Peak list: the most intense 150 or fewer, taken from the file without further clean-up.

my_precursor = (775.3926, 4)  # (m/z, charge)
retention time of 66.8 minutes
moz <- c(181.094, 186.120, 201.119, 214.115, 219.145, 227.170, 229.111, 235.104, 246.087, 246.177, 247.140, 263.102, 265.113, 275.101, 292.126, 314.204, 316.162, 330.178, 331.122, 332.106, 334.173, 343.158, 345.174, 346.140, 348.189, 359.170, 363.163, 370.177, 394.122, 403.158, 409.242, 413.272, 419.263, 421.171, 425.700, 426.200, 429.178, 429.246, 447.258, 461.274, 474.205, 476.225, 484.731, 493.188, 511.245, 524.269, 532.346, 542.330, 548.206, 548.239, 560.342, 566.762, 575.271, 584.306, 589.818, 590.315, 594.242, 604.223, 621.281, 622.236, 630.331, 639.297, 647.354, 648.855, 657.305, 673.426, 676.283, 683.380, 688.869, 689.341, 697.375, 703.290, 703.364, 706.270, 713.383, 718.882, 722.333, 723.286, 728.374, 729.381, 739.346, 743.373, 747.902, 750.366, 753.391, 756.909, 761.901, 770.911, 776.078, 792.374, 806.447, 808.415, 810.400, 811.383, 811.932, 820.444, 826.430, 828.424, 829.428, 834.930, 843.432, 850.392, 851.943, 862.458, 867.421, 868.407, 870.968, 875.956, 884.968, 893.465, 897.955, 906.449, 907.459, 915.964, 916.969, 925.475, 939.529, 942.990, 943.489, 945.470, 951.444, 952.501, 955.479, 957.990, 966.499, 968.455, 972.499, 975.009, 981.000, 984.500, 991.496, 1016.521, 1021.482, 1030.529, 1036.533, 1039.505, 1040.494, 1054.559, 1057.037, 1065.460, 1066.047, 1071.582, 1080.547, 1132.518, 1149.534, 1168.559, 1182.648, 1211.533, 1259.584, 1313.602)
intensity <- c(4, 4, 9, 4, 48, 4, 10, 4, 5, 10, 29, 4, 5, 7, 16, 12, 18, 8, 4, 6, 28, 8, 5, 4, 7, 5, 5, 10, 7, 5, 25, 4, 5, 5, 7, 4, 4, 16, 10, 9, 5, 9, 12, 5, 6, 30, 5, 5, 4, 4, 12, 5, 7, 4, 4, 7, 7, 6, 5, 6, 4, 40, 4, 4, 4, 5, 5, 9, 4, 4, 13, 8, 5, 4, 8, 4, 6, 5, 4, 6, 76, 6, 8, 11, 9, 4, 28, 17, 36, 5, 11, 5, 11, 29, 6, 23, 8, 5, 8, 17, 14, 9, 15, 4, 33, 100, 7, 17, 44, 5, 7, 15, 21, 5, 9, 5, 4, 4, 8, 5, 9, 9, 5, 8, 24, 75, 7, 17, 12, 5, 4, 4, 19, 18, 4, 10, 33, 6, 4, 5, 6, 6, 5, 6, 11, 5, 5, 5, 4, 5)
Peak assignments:
- 219.145: a2+
- 246.177: y2+
- 247.140: b2+
- 292.126: int(YQ)
- 314.204: int(SLL)
- 316.162: b3-H2O+
- 330.178: int(FSL-H2O)
- 331.122: int(TND)
- 334.173: b3+
- 343.158: int(NVE)
- 348.189: int(FSL)
- 363.163: int(YQA)
- 370.177: y6++
- 403.158: int(EYQ-H2O)
- 409.242: y3+
- 419.263: a4+
- 421.171: int(EYQ)
- 425.700: y8-NH3++
- 426.200: y8-NH3++ isotope
- 429.246: b4-H2O+
- 447.258: b4+
- 461.274: int(FSLL)
- 476.225: y9-NH3++
- 484.731: y9++
- 511.245: y10-H2O++
- 524.269: y4+
- 532.346: a5+
- 542.330: b5-H2O+
- 560.342: b5+
- 575.271: y11-H2O++
- 590.315: b15+++
- 621.281: y5-NH3+
- 657.305: y12-NH3++
- 673.426: b6+
- 722.333: y6-NH3+
- 739.346: y6+
- 761.901: b13-H2O++
- 770.911: b13++
- 792.374: y7-H2O+
- 810.400: y7+
- 811.932: b14-NH3++
- 820.444: b14++
- 850.392: y8-NH3+
- 867.421: y8+
- 875.956: b15-H2O++
- 884.968: b15++
- 939.529: b8+
- 951.444: y9-NH3+
- 957.990: b16-NH3++
- 966.499: b16++
- 968.455: y9+
- 1021.482: y10-H2O+
- 1030.529: b17++
- 1036.533: b9-H2O+
- 1039.505: y10+
- 1054.559: b9+
- 1057.037: b18-H2O++
- 1066.047: b18++
- 1149.534: y11-H2O+
- 1182.648: b10+
- 1313.602: y12-NH3+
Best candidate: VFSLLLEHDKLMNVEYQATGATNDYVK (confidence 0.99)
Modifications: none
Elemental formula: C139H216N34O44S
Calculated monoisotopic mass: 3097.5430 Da
Error: -0.6 ppm
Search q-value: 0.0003
Measured neutral mass: 3097.541 Da
Order not fixed by the main ion series: V1-F2, E7-H8, L11-N13, T22-N23, V26-K27

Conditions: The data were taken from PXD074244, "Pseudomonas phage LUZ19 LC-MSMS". The sample was prepared from Pseudomonas phage LUZ19. The digestion used trypsin. MS/MS acquired on impact II.